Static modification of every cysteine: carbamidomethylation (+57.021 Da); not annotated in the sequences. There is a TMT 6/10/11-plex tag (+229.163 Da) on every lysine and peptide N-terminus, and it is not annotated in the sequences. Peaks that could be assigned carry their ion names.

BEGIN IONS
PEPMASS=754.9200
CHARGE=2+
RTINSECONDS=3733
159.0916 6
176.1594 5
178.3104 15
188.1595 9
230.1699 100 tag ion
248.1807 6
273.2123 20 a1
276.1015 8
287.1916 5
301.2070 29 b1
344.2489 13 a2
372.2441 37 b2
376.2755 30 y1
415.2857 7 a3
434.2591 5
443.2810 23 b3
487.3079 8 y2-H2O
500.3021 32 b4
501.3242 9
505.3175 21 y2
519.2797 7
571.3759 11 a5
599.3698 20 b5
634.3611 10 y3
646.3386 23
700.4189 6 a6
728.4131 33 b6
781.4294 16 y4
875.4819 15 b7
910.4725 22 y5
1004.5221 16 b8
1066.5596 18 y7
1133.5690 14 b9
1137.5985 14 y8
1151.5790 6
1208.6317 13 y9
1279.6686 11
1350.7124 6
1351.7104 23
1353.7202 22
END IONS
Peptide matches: {"AAAGVEFEEK": "secure"}
Modifications: only the fixed ones
Chemical formula: C62[13C]8H111N13[15N]2O21
Theoretical neutral mass: 1507.8288 Da
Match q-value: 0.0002
Peptide ends: one end was not made by the enzyme

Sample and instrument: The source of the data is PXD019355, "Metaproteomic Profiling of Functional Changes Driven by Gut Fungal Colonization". The sample originates from Mus musculus. Gnotobiotic mice were colonized with a bacterial consortium, a fungal consortium, both, or kept germ-free to study how gut fungi change the host proteome. Jejunal tissue was analysed with TMT 6-plex labelling, with several samples mixed in each run. Cleavage enzyme: trypsin. Instrument: Orbitrap Fusion Lumos, HCD.